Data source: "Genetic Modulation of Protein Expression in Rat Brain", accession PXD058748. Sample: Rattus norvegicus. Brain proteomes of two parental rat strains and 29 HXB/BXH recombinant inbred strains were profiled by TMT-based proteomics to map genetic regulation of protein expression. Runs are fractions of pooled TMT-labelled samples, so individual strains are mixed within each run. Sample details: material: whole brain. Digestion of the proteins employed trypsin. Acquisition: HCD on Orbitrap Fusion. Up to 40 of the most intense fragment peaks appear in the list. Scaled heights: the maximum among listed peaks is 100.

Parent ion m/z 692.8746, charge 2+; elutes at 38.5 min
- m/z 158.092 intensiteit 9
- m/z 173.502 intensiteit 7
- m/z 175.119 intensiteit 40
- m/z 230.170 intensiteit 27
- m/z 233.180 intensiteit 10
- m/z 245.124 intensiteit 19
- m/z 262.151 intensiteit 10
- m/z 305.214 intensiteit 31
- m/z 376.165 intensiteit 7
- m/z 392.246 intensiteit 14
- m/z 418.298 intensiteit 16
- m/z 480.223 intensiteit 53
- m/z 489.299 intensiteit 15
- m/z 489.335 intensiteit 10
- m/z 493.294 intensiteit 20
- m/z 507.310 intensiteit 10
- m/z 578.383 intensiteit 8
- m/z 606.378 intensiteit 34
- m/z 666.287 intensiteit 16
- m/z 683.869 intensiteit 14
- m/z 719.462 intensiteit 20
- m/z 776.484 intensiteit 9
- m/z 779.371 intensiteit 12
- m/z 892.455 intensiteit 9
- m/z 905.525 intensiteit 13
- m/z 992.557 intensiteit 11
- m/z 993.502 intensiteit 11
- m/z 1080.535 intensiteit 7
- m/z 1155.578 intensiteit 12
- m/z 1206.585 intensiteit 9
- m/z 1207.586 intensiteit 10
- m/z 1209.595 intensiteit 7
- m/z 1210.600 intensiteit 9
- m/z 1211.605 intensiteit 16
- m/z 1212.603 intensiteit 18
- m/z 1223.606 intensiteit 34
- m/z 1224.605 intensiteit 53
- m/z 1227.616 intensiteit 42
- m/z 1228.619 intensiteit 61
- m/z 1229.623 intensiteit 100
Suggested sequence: [TMTpro]-STIIGESMSR [99%]
Modified residues: a TMTpro tag on the N-terminus; Theoretical neutral mass: 1383.7353 Da; Precursor error: -0.4 ppm; Matched intensity: 43%; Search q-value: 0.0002; Taxon: Rattus norvegicus; Measured neutral mass: 1383.735 Da; Stretches of unproven order: none
What each peak is: 158.092 is y1-NH3; 175.119 is y1; 245.124 is y2-NH3; 262.151 is y2; 305.214 is tag ion; 376.165 is y3-NH3; 392.246 is b1; 480.223 is y4; 493.294 is b2; 578.383 is a3; 606.378 is b3; 666.287 is y6; 683.869 is precursor-H2O++; 719.462 is b4; 776.484 is b5; 779.371 is y7; 892.455 is y8; 905.525 is b6; 992.557 is b7; 993.502 is y9